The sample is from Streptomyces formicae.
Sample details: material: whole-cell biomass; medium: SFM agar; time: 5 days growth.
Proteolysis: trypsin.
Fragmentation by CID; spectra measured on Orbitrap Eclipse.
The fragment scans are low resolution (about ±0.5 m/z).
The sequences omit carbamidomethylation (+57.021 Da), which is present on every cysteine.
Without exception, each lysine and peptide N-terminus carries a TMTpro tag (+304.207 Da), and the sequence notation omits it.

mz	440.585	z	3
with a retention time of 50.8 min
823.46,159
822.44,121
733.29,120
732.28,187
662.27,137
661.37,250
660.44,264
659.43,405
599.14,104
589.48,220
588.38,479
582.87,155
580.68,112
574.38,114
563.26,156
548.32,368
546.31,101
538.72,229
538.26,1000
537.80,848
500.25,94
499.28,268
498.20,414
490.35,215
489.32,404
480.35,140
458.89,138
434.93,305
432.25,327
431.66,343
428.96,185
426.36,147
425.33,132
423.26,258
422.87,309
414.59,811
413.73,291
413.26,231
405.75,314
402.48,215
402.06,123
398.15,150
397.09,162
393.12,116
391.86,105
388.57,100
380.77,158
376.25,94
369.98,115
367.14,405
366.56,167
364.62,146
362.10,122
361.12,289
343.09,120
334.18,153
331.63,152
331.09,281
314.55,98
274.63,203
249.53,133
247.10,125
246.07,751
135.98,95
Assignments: [(246.07, "y2 +AR"), (361.12, "y3 +D"), (498.20, "y4 +H"), (249.53, "y4(2+)"), (331.09, "y5(2+) +Y"), (732.28, "y6 +A"), (367.14, "y6(2+)"), (489.32, "b2 +LA"), (588.38, "b3 +V"), (659.43, "b4 +A"), (822.44, "b5 +Y"), (480.35, "b6(2+) +H"), (538.26, "b7(2+) +D"), (434.93, "precursor-H2O(3+)"), (135.98, "Imm-Y"), (589.48, "b3+i")]
Proposed peptide: LAVAYHDAR
Confidence: 99%
Modifications: only the fixed ones
Chemical formula: C53[13C]7H95N15[15N]2O16
Intensity explained: 36%
Cleavages seen: 6 of 8
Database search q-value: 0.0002